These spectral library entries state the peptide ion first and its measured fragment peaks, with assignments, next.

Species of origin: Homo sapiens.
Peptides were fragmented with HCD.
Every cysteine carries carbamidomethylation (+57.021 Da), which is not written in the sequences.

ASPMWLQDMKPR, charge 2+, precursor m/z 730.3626
<peaks>
887.480,100% <y7>
531.307,81% <y4>
1073.554,78% <y8>
774.391,78% <y6>
272.172,57% <y2>
651.328,45% <y10^2>
153.102,45%
201.105,34% <internal PM-28>
415.179,34% <internal PMW>
646.334,33% <y5>
229.101,32% <internal PM>
1205.590,20%
159.091,17% <imm W>
238.119,13% <b3-18>
175.119,12% <y1>
400.268,11% <y3>
1204.595,10% <y9>
537.285,10% <y8^2>
444.242,8% <y7^2>
477.240,8%
529.258,8%
318.126,7% <internal MW>
603.303,7%
756.391,6%
778.510,6%
240.136,6%
311.172,6%
169.098,6%
208.525,6%
289.342,5%
307.670,5%
234.112,5%
293.499,5%
175.375,4%
180.006,4%
138.176,4%
115.087,3%
</peaks>
Confidence: 0.99

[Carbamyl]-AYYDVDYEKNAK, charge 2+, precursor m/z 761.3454
<peaks>
136.076,100% <imm Y>
129.102,29% <y1-18>
278.113,15% <b2>
442.159,10% <internal YYD>
1081.513,9% <y9>
147.113,9% <y1>
867.420,9% <y7>
460.288,9% <y4>
752.388,8% <y6>
207.113,8%
110.071,8%
279.094,8%
299.138,7%
130.086,7% <y1-17>
120.081,7%
332.191,7% <y3>
235.107,6%
966.482,5% <y8>
186.123,5%
175.119,5%
251.102,5%
218.150,4% <y2>
1082.489,4%
589.329,4% <y5>
299.062,4%
330.129,4% <internal DVD>
299.172,4%
240.134,4% <internal EK-18>
493.195,3% <internal YDVD>
141.102,2%
744.394,2%
258.145,2% <internal EK>
361.028,2%
1244.557,2%
301.061,2%
718.386,2%
115.051,2% <b1>
234.145,2%
169.097,2%
717.359,2%
</peaks>
Confidence: 0.99

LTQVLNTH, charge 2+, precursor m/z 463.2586
<peaks>
360.028,100%
156.077,77% <y1>
484.251,51% <y4>
187.144,51% <a2>
359.029,49%
142.123,45%
361.026,42%
583.318,39% <y5>
342.019,36%
257.124,31% <y2>
430.089,30%
371.167,27% <y3>
694.356,26% <y6-17>
347.188,26% <y6-18^2>
110.071,26% <imm H>
431.087,24%
343.016,21%
230.114,20% <internal TQ>
239.113,20% <y2-18>
464.958,18%
325.187,16% <b3-18>
215.138,16% <b2>
354.140,15% <y3-17>
152.108,15%
183.113,15%
141.102,14%
197.128,14% <b2-18>
169.097,14%
149.045,13%
341.018,9%
228.134,8% <internal QV>
240.135,8%
182.129,8%
467.228,8% <y4-17>
240.098,8%
169.133,8%
353.156,8% <y3-18>
758.465,7%
700.337,7%
200.139,6% <internal QV-28>
</peaks>
Confidence: 0.99